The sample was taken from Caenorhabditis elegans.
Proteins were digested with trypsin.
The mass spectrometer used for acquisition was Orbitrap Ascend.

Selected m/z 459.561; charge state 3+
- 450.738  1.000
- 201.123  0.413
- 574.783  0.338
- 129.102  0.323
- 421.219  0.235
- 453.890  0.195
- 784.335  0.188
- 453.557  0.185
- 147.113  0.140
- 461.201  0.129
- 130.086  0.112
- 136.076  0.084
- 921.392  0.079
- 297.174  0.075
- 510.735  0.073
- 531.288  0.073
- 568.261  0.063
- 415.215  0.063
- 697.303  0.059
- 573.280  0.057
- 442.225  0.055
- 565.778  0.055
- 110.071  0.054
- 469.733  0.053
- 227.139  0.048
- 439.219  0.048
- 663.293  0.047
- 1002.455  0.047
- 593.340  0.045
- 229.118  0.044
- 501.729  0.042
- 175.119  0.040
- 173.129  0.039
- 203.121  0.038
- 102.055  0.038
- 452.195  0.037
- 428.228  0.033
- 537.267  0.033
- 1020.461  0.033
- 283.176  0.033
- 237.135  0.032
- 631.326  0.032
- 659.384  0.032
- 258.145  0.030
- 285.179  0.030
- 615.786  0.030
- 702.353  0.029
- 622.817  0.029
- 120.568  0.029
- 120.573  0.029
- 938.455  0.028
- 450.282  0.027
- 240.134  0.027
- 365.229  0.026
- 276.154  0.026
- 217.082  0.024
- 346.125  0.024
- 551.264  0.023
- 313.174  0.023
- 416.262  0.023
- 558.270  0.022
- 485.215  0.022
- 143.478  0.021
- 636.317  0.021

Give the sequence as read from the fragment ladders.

For the precursor at m/z 459.561 in charge state 3+, the neutral mass is 1375.661 Da.

y-ion series, C-terminus onward, starting at 19.018 (water plus a proton):
y1 147.113: +128.095 = K
y2 276.154: +129.041 = E
y3 439.219: +163.065 = Y
y4 568.261: +129.042 = E
y5 697.303: +129.042 = E
y6 784.335: +87.032 = S
y7 921.392: +137.057 = H
y8 1020.461: +99.069 = V
What is left from the last y ion to MH+: 356.21 = an open gap

Series: b; read from: N-terminus; start: a proton (1.007):
b2 229.118: +228.111 = a gap that fits D + L/I, or E + V, or M + P (order open)
b 593.340: +364.222 = an open gap
b 938.455: +345.115 = an open gap
From: last b ion; to: whole peptide (MH+ - H2O); difference: 420.20 = an open gap

Across the two ladders, b 229.118 to the complement of y 1020.461: 128.10 = K

From these steps alone: <gap 228.111>KVHSEEYEK.

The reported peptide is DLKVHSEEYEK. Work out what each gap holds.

DL accounts for the 228.111 gap (calc. 228.111).
The peptide's calculated mass is 1375.662 Da.

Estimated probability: 0.99
Fragment annotation: 102.055: E immonium, 110.071: H immonium, 129.102: y1-H2O, 130.086: y1-NH3, 136.076: Y immonium, 147.113: y1, 201.123: a2, 217.082: internal SE, 229.118: b2, 237.135: internal VH, 258.145: y2-H2O, 276.154: y2, 297.174: b5++, 346.125: internal SEE, 365.229: internal KVH, 421.219: y10+++, 439.219: y3, 452.195: y7-H2O++, 453.557: parent-H2O+++, 453.890: parent-NH3+++, 461.201: y7++, 469.733: b8++, 501.729: y8-H2O++, 510.735: y8++, 551.264: b9++, 565.778: y9-H2O++, 568.261: y4, 574.783: y9++, 593.340: b5, 615.786: b10++, 622.817: y10-NH3++, 631.326: y10++, 697.303: y5, 784.335: y6, 921.392: y7, 938.455: b8, 1002.455: y8-H2O, 1020.461: y8